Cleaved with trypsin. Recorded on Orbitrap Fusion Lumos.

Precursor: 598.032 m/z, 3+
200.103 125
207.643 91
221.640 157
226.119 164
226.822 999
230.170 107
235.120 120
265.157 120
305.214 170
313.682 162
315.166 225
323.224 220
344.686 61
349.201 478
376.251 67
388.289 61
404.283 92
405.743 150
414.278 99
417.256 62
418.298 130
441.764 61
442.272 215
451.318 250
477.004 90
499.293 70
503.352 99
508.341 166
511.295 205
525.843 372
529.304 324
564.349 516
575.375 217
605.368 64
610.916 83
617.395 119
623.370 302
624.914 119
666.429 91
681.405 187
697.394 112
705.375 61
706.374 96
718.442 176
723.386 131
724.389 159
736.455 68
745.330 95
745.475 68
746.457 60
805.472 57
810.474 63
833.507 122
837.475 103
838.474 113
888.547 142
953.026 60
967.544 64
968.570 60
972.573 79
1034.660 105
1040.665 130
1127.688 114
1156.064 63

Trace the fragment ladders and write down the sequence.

Neutral precursor mass: 1791.074 Da, from m/z 598.032 at charge 3+.

y ions in order from the C-terminus, measured from water plus a proton (19.018):
y1 451.318: +432.300 = K(+304.21)
y2 508.341: +57.023 = G
y3 623.370: +115.029 = D
y4 736.455: +113.085 = L/I
y5 833.507: +97.052 = P
The gap from the last y ion to the whole peptide (MH+) is 958.57, which corresponds to a gap, left open

b fragments, read from the N-terminus, starting with one proton (1.007):
b1 404.283: +403.276 = V with the terminal +304.21
b2 503.352: +99.069 = V
b3 617.395: +114.043 = N
b4 718.442: +101.047 = T
b6 888.547: +170.105 = a gap that could be A + V, or G + L/I

Given the precursor mass, the b ion at 888.547 and the y ion at 833.507 break bonds that are 71.03 apart: A

Together the steps give (+304.21)-VVNT[170.105 Da]APLDGK(+304.21), with each open stretch written as its mass. L = Leu or Ile.

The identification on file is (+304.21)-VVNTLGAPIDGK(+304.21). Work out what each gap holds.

Gap 170.105 -> LG (170.106)
The whole peptide comes to 1791.075 Da, against 1791.074 measured.

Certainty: confident, 99%
Fragment matches:
- intact tag, 305.214
- b1, 404.283
- y5^2+, 417.256
- y1, 451.318
- b2, 503.352
- y2, 508.341
- b3, 617.395
- y3, 623.370
- b4, 718.442
- y4, 736.455
- y5, 833.507
- b6, 888.547